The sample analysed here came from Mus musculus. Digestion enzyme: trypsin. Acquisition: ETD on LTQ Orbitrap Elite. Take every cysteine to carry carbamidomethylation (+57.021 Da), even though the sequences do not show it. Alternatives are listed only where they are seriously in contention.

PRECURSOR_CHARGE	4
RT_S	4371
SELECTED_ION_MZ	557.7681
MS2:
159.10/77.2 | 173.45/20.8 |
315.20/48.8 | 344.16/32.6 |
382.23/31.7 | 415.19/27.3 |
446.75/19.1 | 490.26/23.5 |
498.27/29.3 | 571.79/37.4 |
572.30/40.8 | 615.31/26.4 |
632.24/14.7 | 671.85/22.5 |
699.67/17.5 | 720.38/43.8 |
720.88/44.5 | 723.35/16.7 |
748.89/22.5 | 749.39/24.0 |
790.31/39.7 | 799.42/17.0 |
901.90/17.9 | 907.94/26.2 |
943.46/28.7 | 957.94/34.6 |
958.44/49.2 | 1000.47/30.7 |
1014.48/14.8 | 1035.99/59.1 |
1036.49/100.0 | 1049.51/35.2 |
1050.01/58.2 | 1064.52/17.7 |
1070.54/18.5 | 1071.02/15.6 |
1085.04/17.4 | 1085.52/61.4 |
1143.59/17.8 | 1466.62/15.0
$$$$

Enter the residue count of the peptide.
Residues: 20.

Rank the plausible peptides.
DNPAGCTGLPSYSEHPTLRR, 99%

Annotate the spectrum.
m/z 159.10: z1+
m/z 315.20: z2+
m/z 344.16: c3+
m/z 382.23: z6++
m/z 415.19: c4+
m/z 446.75: z7++
m/z 490.26: z8++
m/z 571.79: z9++
m/z 572.30: z9++ iso1
m/z 615.31: z10++
m/z 632.24: c6+
m/z 699.67: z19+++
m/z 720.38: z12++
m/z 720.88: z12++ iso1
m/z 748.89: z13++
m/z 749.39: z13++ iso1
m/z 790.31: c8+
m/z 799.42: z14++
m/z 907.94: z16++
m/z 943.46: z17++
m/z 957.94: c18++
m/z 958.44: c18++ iso1
m/z 1035.99: c19++
m/z 1036.49: c19++ iso1
m/z 1143.59: z9+H+
m/z 1466.62: c14+